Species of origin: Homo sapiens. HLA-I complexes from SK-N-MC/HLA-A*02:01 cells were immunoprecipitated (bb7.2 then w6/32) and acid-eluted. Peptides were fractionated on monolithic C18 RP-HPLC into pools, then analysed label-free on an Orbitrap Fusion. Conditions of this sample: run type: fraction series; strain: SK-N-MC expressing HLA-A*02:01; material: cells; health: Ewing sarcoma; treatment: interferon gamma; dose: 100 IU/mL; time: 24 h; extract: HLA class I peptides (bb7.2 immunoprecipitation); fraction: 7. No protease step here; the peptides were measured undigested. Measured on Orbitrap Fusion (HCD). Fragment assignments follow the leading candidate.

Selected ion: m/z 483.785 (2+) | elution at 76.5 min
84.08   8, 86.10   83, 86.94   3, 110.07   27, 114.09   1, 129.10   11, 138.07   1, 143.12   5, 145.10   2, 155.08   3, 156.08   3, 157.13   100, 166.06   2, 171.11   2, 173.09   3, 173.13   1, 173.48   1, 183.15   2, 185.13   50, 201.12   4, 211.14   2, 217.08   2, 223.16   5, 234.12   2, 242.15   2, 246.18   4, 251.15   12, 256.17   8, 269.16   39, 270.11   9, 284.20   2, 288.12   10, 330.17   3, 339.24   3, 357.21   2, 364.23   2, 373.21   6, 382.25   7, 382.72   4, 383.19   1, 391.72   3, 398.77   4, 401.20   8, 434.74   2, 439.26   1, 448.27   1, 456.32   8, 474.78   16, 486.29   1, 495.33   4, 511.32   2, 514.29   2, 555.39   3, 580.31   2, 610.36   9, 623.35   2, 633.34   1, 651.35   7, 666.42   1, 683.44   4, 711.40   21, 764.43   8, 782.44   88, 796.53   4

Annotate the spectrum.
y2 269.16
y3 382.25
y4 495.33
y5 610.36
y6 711.40
y7 782.44
y7²⁺ 391.72
y8²⁺ 448.27
b2 185.13
b3 256.17
b4 357.21
y1-H2O 114.09
y2-H2O 251.15
y3-H2O 364.23
y7-H2O 764.43
y7-H2O²⁺ 382.72
y8-H2O²⁺ 439.26
a2 157.13
p-H2O²⁺ 474.78
int AT-CO 145.10
int AT-H2O 155.08
int AT 173.09
int TD 217.08
int ATD-H2O 270.11
int ATD 288.12
int TDI 330.17
int IATD 401.20
imm(L/I) 86.10
imm(H) 110.07

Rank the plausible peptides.
AIATDIIHL, 0.99
Probably co-isolated: GLIQVPLKV/2 at m/z 483.82, with b2 171.11, y2 246.18, b3 284.20, y4 456.32, b5 511.32, y5 555.39, y6 683.44, y7 796.53